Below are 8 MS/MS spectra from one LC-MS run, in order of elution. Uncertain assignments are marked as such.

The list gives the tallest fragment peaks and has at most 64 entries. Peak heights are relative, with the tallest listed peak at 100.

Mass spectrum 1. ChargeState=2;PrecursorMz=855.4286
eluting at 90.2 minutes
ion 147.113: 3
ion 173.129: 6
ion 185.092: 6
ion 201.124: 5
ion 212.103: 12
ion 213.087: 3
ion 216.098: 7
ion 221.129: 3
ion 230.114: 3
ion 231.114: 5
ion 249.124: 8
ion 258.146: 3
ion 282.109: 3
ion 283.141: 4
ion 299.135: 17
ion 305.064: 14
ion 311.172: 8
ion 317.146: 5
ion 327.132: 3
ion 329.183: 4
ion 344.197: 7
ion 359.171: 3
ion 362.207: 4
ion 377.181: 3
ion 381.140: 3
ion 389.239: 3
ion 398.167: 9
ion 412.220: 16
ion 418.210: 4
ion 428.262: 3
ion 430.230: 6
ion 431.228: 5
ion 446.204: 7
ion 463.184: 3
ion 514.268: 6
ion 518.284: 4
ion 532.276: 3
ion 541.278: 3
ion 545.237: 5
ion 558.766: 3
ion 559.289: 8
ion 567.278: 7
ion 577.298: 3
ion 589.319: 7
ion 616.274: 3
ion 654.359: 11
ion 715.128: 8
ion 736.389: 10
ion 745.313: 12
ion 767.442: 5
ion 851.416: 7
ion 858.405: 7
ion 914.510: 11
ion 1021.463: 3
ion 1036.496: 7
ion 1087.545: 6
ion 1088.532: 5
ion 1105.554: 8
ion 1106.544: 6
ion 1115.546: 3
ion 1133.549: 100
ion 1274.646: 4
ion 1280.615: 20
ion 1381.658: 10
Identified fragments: 147.113 y1 +K; 389.239 y3 +IT[Formyl]; 518.284 y4 +E; 589.319 y5 +A; 736.389 y6 +F; 851.416 y7 +D; 1036.496 y9 +NA; 1133.549 y10 +P; 567.278 y10^2+; 1280.615 y11 +F; 1381.658 y12 +T; 201.124 b2 +LS; 329.183 b3 +Q; 430.230 b4 +T; 577.298 b5 +F; 258.146 y2-H2O; 1115.546 y10-H2O; 558.766 y10-NH3^2+; 311.172 b3-H2O; 412.220 b4-H2O; 559.289 b5-H2O; 173.129 a2; 212.103 internal PN; 216.098 internal SQ; 221.129 internal TF-CO; 230.114 internal QT; 231.114 internal TF-H2O; 249.124 internal TF; 283.141 internal PNA; 299.135 internal SQT-H2O; 317.146 internal SQT; 359.171 internal FPN; 377.181 internal QTF; 398.167 internal PNAD; 463.184 internal DFAE; 545.237 internal PNADF; 616.274 internal PNADFA
Leading candidate: LSQTFPNADFAEIT[Formyl]K
Conf.: good, 90%
Monoisotopic mass: 1708.8308 Da; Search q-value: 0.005

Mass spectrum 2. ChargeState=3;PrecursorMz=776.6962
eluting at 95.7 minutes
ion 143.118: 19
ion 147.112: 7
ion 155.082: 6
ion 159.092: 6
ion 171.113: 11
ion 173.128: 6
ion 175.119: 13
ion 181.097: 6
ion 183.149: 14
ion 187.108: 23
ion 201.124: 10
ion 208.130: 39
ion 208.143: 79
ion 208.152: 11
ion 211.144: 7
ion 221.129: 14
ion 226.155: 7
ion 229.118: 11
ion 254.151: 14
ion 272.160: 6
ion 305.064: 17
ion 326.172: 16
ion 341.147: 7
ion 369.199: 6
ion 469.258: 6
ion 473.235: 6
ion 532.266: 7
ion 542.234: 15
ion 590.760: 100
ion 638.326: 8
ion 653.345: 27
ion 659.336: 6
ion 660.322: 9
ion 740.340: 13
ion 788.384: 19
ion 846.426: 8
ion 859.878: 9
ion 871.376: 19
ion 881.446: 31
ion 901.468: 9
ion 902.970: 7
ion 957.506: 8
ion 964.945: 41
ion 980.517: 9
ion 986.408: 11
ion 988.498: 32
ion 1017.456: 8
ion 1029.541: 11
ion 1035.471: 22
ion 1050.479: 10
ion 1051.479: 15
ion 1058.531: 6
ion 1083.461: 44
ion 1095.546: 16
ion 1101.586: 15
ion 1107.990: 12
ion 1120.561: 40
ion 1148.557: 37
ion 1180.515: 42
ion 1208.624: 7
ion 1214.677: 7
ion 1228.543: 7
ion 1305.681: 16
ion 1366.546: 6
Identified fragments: none made
Leading candidate: none found

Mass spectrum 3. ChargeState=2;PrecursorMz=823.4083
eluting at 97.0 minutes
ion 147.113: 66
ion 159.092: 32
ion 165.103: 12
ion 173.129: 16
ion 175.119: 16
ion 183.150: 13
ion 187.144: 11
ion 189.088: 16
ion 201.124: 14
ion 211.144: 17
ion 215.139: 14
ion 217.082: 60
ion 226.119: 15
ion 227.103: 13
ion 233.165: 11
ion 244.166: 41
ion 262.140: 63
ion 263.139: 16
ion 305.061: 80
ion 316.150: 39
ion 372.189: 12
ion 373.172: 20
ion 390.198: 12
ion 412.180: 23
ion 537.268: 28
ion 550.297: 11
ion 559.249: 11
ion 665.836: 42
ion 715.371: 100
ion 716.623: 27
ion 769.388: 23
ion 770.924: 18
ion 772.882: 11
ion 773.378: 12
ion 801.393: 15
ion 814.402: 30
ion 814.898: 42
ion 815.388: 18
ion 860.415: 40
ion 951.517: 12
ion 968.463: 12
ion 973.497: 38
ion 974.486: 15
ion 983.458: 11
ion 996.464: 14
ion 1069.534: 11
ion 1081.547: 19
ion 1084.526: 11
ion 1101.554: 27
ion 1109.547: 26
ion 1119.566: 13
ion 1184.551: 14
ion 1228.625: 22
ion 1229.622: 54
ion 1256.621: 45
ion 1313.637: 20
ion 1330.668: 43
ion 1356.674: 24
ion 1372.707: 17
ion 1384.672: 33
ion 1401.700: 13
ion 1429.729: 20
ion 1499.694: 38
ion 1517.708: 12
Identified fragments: none made
Leading candidate: unknown

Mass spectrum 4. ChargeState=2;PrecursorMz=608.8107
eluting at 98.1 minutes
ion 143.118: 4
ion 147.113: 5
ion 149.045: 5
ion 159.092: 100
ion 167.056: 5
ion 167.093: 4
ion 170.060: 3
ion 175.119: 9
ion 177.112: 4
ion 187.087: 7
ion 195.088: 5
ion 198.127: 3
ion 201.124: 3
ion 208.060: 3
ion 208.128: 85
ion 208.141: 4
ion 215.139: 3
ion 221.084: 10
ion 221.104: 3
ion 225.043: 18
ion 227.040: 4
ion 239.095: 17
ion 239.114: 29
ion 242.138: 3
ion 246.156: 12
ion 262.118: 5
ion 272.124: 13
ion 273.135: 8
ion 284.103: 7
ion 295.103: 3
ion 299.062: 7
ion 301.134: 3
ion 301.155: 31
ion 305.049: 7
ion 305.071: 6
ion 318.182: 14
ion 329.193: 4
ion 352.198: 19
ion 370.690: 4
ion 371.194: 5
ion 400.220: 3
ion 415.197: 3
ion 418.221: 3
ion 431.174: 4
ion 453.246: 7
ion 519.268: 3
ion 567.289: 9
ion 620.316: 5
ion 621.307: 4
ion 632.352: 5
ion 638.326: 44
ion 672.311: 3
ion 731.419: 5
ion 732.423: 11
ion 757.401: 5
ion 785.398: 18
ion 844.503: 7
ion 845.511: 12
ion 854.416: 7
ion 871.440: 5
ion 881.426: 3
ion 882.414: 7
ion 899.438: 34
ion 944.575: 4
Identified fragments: 318.182 y2 +WL; 239.114 b2 +TH; 352.198 b3 +I; 453.246 b4 +T; 567.289 b5 +N; 638.326 b6 +A; 785.398 b7 +F; 899.438 b8 +N; 415.197 y3-NH3; 221.104 b2-H2O; 620.316 b6-H2O; 881.426 b8-H2O; 882.414 b8-NH3; 757.401 a7; 871.440 a8; 215.139 internal IT; 262.118 internal FN; 400.220 internal ITNA; 159.092 Imm-W
Leading candidate: THITNAFNWL
Conf.: firm, 99%
Monoisotopic mass: 1215.6037 Da; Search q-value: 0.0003

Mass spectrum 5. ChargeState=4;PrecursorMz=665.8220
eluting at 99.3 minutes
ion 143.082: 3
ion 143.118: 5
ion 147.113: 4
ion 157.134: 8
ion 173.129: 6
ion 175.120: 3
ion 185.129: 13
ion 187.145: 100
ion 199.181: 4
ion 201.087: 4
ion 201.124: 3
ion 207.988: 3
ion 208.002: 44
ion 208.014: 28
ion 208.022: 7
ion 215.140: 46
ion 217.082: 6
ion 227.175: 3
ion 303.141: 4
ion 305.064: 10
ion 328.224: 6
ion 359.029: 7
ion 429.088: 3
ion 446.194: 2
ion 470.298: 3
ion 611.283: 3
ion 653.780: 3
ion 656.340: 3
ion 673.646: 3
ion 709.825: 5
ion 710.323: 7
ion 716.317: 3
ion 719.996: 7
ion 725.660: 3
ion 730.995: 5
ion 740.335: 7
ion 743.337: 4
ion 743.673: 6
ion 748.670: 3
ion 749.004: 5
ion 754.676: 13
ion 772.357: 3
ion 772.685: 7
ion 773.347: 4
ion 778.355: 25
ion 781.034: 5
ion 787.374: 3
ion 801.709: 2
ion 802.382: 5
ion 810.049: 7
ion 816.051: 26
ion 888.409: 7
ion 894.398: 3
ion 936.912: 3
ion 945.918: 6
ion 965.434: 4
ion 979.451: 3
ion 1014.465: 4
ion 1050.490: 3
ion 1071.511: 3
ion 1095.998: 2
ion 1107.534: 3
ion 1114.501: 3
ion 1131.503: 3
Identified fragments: 802.382 y15^2+; 888.409 y17^2+ +GD; 945.918 y18^2+ +D; 673.646 y19^3+ +K; 1095.998 y21^2+ +GD; 730.995 y21^3+; 1131.503 y22^2+ +A; 754.676 y22^3+; 778.355 y23^3+ +A; 816.051 y24^3+ +L; 215.140 b2 +TL; 328.224 b3 +L; 470.298 b5 +AA; 936.912 y18-H2O^2+; 187.145 a2; 143.082 internal AA; 157.134 internal LA-CO; 185.129 internal LA; 199.181 internal LL-CO; 227.175 internal LL
Leading candidate: TLLAAGDKDGDGKIGVEEFSTLVAES + a calcium ion in place of two protons (+37.947 Da) (site open)
Conf.: tentative, 40%

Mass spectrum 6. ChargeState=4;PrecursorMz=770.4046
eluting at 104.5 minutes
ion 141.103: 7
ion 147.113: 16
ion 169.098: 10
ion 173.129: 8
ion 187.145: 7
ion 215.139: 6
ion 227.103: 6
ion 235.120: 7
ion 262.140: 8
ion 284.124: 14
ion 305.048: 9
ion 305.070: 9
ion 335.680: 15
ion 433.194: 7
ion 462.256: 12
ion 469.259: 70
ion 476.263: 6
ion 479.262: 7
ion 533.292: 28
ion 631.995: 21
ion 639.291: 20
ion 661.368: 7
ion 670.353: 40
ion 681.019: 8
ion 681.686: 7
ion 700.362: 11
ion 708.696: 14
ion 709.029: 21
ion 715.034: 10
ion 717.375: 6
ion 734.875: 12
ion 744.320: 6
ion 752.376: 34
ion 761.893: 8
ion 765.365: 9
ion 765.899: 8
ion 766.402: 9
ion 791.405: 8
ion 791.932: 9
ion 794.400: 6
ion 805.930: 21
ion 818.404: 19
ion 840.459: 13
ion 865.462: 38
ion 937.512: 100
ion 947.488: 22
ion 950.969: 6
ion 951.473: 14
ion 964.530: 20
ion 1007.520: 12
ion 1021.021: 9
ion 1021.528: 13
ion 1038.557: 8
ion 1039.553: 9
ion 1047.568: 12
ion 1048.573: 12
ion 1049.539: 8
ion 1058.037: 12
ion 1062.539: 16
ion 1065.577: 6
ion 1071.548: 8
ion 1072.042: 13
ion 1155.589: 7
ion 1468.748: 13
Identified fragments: 147.113 y1 +K; 262.140 y2 +D; 462.256 y4 +SL; 533.292 y5 +A; 670.353 y6 +H; 335.680 y6^2+; 840.459 y8 +AV; 937.512 y9 +P; 469.259 y9^2+; 1038.557 y10 +T; 1468.748 y14; 734.875 y14^2+; 950.969 y18^2+; 1007.520 y19^2+ +L; 1058.037 y20^2+ +T; 479.262 b4; 639.291 b5 +C[Carbamidomethyl]; 752.376 b6 +L; 865.462 b7 +L; 964.530 b8 +V; 1065.577 b9 +T; 805.930 b14^2+; 947.488 b17^2+ +PAD; 631.995 b17^3+; 1021.021 b18^2+ +F; 681.019 b18^3+; 1071.548 b19^2+ +T; 1155.589 b21^2+ +PA; 1021.528 y10-NH3; 794.400 y15-H2O^2+; 1047.568 b9-H2O; 1062.539 b19-H2O^2+; 765.899 parent-H2O^4+; 141.103 internal PA-CO; 169.098 internal PA; 187.145 internal TL-CO; 215.139 internal TL; 235.120 internal HP; 284.124 internal PAD; 433.194 internal ASHH; 476.263 internal PAVHA; 1039.553 y10 isotope; 1048.573 b9-H2O isotope; 1072.042 b19^2+ isotope
Leading candidate: [Formyl]-LLSHC[Carbamidomethyl]LLVTLASHHPADFTPAVHASLDK
Conf.: fair, 65%
Competing matches: LLS[Formyl]HC[Carbamidomethyl]LLVTLASHHPADFTPAVHASLDK - speculative, 20%
The peaks do not settle the modification site.

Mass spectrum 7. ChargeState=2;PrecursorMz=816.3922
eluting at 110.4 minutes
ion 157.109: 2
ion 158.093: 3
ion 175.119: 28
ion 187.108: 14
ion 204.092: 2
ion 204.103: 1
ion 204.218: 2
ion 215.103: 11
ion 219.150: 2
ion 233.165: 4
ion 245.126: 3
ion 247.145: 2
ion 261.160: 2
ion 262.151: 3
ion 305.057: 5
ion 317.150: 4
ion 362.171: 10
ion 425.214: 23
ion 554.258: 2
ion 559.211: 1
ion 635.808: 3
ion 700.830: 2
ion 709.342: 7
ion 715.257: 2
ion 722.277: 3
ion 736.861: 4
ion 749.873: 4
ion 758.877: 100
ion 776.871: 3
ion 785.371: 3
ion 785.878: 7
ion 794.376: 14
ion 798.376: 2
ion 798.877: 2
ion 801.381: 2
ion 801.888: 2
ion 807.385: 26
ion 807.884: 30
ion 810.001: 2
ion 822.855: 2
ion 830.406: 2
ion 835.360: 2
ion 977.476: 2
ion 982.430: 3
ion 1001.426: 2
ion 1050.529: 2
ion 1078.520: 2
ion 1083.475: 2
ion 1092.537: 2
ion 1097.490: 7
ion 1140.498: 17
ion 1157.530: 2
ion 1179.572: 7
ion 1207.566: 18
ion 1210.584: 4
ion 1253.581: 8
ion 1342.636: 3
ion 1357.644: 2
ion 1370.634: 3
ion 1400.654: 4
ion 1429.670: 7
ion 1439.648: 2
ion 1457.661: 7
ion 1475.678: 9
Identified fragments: none made
Leading candidate: unknown

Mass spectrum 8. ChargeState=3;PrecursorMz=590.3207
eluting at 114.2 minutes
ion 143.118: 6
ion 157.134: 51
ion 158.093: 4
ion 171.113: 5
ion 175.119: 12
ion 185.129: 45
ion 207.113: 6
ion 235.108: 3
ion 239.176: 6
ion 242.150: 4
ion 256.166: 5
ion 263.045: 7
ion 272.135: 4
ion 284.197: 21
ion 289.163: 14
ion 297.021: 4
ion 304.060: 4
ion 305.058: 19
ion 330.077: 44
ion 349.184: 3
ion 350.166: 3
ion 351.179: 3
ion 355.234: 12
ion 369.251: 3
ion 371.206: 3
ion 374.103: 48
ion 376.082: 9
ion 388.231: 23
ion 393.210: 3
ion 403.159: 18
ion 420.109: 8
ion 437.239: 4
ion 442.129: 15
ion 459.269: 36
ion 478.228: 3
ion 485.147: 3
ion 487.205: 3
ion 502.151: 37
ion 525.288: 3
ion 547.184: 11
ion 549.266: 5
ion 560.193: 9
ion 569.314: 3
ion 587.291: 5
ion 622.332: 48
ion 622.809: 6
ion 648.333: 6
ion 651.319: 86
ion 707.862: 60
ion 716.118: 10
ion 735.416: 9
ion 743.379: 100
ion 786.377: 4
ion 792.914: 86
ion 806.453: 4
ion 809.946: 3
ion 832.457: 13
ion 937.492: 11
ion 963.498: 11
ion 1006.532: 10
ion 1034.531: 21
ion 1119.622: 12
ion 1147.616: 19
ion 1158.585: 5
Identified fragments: 175.119 y1 +R; 289.163 y3 +GG; 388.231 y4 +V; 459.269 y5 +A; 622.332 y6 +Y; 735.416 y7 +L; 806.453 y8 +A; 937.492 y9 +M; 587.291 y11^2+ +VD[Cation:Na]; 622.809 y12^2+ +A; 651.319 y13^2+ +G; 707.862 y14^2+ +L; 743.379 y15^2+ +A; 792.914 y16^2+ +V; 185.129 b2 +AL; 284.197 b3 +V; 355.234 b4 +A; 832.457 b9; 963.498 b10 +M; 1034.531 b11 +A; 1147.616 b12 +L; 158.093 y1-NH3; 272.135 y3-NH3; 371.206 y4-NH3; 157.134 a2; 1006.532 a11; 1119.622 a12; 143.118 internal VA-CO; 171.113 internal VA; 207.113 internal YA-CO; 235.108 internal YA; 242.150 internal ALG
Leading candidate: ALVALGAVDMALYAVGGR plus a sodium ion in place of a proton (+21.982 Da), site not determined
Conf.: good, 90%

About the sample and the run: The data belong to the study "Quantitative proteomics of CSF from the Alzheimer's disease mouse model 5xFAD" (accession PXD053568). Organism: Mus musculus. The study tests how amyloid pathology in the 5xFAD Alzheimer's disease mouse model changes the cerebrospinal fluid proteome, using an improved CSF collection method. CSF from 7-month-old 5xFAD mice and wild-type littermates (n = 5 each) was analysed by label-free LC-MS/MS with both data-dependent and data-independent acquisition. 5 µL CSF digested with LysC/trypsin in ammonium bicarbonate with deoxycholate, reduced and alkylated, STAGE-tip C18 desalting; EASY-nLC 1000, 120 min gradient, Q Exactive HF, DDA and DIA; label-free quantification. The protein sample was treated with trypsin for digestion. Recorded with HCD fragmentation (instrument: Q Exactive HF).